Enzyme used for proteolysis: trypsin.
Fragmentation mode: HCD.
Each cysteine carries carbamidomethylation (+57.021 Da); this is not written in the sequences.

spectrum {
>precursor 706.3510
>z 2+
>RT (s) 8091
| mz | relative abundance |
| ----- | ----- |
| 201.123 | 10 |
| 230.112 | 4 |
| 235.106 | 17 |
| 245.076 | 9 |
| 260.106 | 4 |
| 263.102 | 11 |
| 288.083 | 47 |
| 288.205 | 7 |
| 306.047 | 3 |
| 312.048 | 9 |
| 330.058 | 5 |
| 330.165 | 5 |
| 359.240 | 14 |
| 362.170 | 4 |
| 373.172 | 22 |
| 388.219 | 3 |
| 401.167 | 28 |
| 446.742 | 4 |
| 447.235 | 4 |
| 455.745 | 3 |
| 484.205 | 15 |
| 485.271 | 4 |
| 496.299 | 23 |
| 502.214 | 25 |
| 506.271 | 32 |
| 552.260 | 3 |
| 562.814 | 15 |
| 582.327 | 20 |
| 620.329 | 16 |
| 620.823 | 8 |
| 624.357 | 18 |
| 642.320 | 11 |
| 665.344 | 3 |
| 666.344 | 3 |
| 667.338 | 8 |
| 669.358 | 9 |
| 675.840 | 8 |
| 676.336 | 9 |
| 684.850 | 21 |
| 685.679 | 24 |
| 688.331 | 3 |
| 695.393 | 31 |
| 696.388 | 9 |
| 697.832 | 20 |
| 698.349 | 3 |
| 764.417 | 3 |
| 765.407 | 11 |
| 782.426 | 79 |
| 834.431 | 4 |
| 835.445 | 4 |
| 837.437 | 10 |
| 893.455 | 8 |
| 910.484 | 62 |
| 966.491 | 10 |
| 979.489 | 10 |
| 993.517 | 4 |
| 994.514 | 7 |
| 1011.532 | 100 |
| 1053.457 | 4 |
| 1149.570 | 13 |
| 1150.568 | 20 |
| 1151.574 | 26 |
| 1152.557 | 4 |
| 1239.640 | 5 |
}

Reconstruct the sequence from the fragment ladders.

Precursor m/z 706.3510 at 2+ works out to 1410.687 Da neutral mass.

Here is the y series, read from the C-terminus and starting from water plus a proton (19.018):
y2 288.205: +269.187 = possibly L/I + R
y3 359.240: +71.035 = A
y4 496.299: +137.059 = H
y5 624.357: +128.058 = Q
y6 695.393: +71.036 = A
y7 782.426: +87.033 = S
y8 910.484: +128.058 = Q
y9 1011.532: +101.048 = T
y11 1239.640: +228.108 = possibly D + L/I, or E + V, or M + P
Final y -> MH+: 172.05 = possibly D + G

The b ions, taken from the N-terminus, build up from a proton (1.007):
b ion 288.083: +287.076 = an unassigned stretch
b ion 401.167: +113.084 = L/I
b ion 502.214: +101.047 = T
b ion 1053.457: +551.243 = an unassigned stretch
Delta (MH+ - H2O - last b): 340.23 = an unassigned stretch

Across the two ladders, b 288.083 to the complement of y 1239.640: 115.02 = D

Together the steps give [172.05 Da]DLTQSAQHA[269.187 Da], with each open stretch written as its mass. Any L could be I.

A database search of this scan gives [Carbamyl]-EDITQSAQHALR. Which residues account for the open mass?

The gap of 172.05 is [Carbamyl]-E, calculated 172.048.
The gap of 269.187 is LR, calculated 269.185.
The peptide's calculated mass is 1410.685 Da.

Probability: 99%
Ion assignments:
230.112 int(TQ)
288.083 b(2)
288.205 y(2)
330.165 int(DIT)
359.240 y(3)
373.172 a(3)
401.167 b(3)
446.742 y(8)-H2O²⁺
447.235 y(8)-NH3²⁺
455.745 y(8)²⁺
484.205 b(4)-H2O
496.299 y(4)
502.214 b(4)
506.271 y(9)²⁺
562.814 y(10)²⁺
620.329 y(11)²⁺
624.357 y(5)
695.393 y(6)
697.832 prec-NH3²⁺
764.417 y(7)-H2O
765.407 y(7)-NH3
782.426 y(7)
893.455 y(8)-NH3
910.484 y(8)
993.517 y(9)-H2O
994.514 y(9)-NH3
1011.532 y(9)
1053.457 b(9)
1239.640 y(11)